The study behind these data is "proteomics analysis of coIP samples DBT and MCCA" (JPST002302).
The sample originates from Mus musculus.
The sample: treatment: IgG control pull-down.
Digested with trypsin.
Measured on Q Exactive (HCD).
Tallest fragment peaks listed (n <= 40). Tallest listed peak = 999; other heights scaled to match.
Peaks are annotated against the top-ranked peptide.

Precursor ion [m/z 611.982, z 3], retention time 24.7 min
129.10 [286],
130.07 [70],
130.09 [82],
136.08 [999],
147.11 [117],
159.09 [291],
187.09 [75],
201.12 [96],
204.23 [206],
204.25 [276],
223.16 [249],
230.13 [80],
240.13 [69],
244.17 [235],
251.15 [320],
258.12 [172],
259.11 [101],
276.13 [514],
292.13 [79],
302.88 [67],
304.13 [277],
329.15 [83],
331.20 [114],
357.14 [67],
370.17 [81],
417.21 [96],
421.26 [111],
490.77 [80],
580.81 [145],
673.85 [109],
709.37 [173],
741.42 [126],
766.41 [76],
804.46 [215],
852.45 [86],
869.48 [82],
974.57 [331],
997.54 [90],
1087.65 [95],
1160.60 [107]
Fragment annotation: 147.11 -> y1 +K, 244.17 -> y2 +P, 331.20 -> y3 +S, 230.13 -> y4++ +Q, 741.42 -> y7 +KPG, 869.48 -> y8 +Q, 997.54 -> y9 +Q, 1160.60 -> y10 +Y, 580.81 -> y10++, 673.85 -> y11++ +W, 709.37 -> y12++ +A, 304.13 -> b2 +(+26)-NY, 417.21 -> b3 +L, 129.10 -> y1-H2O, 130.09 -> y1-NH3, 852.45 -> y8-NH3, 490.77 -> y9-NH3++, 276.13 -> a2, 258.12 -> AW internal, 292.13 -> YQ internal, 370.17 -> PGQS internal, 136.08 -> imm(Y), 159.09 -> imm(W)
Possible sequences:
* (+26)-NYLAWYQQKPGQSPK, 85%
* none of these, 15%
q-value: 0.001